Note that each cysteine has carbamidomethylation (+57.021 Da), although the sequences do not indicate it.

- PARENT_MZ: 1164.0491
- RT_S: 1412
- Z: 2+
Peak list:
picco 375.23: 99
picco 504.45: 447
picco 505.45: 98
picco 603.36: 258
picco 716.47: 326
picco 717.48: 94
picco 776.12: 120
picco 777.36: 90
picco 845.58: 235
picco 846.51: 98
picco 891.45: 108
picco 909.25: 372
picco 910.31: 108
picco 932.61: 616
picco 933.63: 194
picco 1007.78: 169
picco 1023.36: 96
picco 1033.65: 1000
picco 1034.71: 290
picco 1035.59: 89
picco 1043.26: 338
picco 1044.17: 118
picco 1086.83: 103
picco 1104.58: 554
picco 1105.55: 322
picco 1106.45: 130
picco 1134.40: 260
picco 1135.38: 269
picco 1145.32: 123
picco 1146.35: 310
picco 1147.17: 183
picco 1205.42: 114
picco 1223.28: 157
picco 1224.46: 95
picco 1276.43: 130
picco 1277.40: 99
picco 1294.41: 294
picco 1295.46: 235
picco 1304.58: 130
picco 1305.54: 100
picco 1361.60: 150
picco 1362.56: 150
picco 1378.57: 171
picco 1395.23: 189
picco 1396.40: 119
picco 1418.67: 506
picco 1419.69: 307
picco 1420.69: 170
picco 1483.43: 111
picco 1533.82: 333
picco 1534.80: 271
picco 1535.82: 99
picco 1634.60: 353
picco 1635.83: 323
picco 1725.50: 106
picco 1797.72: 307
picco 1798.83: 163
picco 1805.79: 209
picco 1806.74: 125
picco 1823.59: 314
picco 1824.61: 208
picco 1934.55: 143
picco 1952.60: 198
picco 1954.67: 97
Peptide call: LEATDYTDGGEAATSELVESLR (high)
Modified residues: none
Formula: C97H155N25O41
Precursor mass error: +1.0 ppm
Cleavages seen: 16 of 21
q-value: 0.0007
Annotation:
ion	m/z
y(3)	375.23
y(4)	504.45
y(4) isotope	505.45
y(5)	603.36
y(6)	716.47
y(6) isotope	717.48
y(7)	845.58
y(7) isotope	846.51
b(8)-18	891.45
b(8)	909.25
b(8) isotope	910.31
y(8)	932.61
y(8) isotope	933.63
y(19)(2+)	1007.78
b(10)	1023.36
y(9)	1033.65
y(9) isotope	1034.71
y(20)(2+)	1043.26
y(10)	1104.58
y(10) isotope	1105.55
b(11)-18	1134.40
b(12)-18	1205.42
b(12)	1223.28
b(12) isotope	1224.46
b(13)-18	1276.43
b(13)-18 isotope	1277.40
b(13)	1294.41
b(13) isotope	1295.46
y(12)	1304.58
y(12) isotope	1305.54
y(13)	1361.60
y(13) isotope	1362.56
y(14)	1418.67
y(14) isotope	1419.69
y(15)	1533.82
y(15) isotope	1534.80
y(16)	1634.60
y(17)	1797.72
y(17) isotope	1798.83
b(18)-18	1805.79
b(18)-18 isotope	1806.74
b(18)	1823.59
b(18) isotope	1824.61

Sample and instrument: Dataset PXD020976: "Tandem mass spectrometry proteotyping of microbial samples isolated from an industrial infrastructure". Microbial isolates from water of two industrial radionuclide storage pools were cultured and identified by tandem mass spectrometry proteotyping (phylopeptidomics). Each isolate proteome was analysed to determine its taxonomy, with no experimental comparison between conditions. enzyme=trypsin. Measurements were performed with LTQ Orbitrap as the instrument. The fragment scans are low resolution (about ±0.5 m/z).